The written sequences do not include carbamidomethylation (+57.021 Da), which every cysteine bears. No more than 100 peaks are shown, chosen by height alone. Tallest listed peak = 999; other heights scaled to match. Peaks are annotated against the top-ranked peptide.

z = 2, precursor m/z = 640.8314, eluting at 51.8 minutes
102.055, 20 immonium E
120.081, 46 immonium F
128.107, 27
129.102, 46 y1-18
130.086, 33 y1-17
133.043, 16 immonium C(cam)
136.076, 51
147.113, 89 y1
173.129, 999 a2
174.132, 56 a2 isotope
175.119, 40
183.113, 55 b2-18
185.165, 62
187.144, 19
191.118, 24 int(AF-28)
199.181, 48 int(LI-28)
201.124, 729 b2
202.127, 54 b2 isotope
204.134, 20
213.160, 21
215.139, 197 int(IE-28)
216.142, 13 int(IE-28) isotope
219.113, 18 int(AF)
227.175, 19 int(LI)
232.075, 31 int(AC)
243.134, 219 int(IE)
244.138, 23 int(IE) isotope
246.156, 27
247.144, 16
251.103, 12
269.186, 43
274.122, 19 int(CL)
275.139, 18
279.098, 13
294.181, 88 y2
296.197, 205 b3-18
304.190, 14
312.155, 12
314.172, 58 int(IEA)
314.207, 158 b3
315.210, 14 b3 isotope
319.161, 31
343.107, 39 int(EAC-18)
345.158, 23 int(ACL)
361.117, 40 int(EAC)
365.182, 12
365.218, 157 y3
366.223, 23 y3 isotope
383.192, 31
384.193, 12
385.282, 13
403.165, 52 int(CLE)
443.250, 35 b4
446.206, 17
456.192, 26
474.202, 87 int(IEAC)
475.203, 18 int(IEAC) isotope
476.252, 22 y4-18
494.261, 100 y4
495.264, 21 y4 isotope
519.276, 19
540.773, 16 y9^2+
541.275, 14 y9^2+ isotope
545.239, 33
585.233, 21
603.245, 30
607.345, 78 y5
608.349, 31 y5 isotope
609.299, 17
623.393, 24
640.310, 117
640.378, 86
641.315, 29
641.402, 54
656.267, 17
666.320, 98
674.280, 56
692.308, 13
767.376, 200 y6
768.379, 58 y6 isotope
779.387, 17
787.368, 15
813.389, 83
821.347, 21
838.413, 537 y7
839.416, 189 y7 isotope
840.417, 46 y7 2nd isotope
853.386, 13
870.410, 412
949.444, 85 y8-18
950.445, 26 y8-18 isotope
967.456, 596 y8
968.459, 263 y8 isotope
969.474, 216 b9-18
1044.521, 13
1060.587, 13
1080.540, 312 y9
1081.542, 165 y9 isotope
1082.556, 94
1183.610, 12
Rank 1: SLIEACLEAFK
Probability correct: 99%
PTMs: only the fixed ones
Precursor mass error: +0.0 ppm
Cleavages seen: 9 of 10
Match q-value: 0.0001
Source protein: Phosphoribosylformylglycinamidine synthase subunit PurL (purL, P72644)
Species: Synechocystis sp.
Precursor neutral mass: 1279.648 Da
Stretches of unproven order: S1-L2

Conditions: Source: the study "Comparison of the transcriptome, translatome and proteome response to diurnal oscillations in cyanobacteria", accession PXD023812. Sample species: Synechocystis sp. PCC 6803 substr. GT-I. Sample conditions: strain: PCC 6803 substrain GT-I; material: cells; medium: BG-11; setting: turbidostat photobioreactor, artificial day-night light regime, 7% CO2. Cleavage enzyme: trypsin. MS2 spectra: HCD, acquired on Q Exactive HF.